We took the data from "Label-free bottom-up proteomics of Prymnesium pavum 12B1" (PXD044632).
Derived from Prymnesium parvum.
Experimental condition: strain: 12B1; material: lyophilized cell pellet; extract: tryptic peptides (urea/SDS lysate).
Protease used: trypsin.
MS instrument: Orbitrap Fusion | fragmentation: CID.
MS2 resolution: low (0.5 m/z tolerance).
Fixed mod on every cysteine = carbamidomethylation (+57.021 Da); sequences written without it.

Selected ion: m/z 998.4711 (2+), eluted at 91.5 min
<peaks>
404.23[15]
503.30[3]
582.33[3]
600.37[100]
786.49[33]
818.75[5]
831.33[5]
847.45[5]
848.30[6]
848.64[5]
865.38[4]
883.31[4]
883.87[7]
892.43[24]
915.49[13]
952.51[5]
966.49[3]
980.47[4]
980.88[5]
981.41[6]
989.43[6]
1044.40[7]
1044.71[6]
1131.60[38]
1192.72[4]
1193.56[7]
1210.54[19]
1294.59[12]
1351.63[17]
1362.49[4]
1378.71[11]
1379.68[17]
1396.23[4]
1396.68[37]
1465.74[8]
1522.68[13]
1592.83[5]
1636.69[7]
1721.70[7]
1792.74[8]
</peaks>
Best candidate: VIFNGNGYSEEWPVEAGK (almost certain, 99%)
Chemical formula: C91H130N22O29
Error: -4.9 ppm
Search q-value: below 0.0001
From protein: GS catalytic domain-containing protein (AB1Y20_014018, A0AB34II45)
Species: Prymnesium parvum
Precursor neutral mass: 1994.928 Da
Order not shown by the fragments: V1-I2, P13-V14, G17-K18
Ions assigned:
ion	m/z
y4	404.23
y6	600.37
y7	786.49
y8	915.49
y9	1044.40
y10	1131.60
y11	1294.59
y12	1351.63
y13	1465.74
y14	1522.68
y15	1636.69
y15(2+)	818.75
y16(2+)	892.43
b8	865.38
b9	952.51
b11	1210.54
b12	1396.68
b14	1592.83
b15	1721.70
b16	1792.74
y6-18	582.33
b8-18	847.45
b8-17	848.30
b11-18	1192.72
b11-17	1193.56
b12-18	1378.71
b12-17	1379.68
precursor-18(2+)	989.43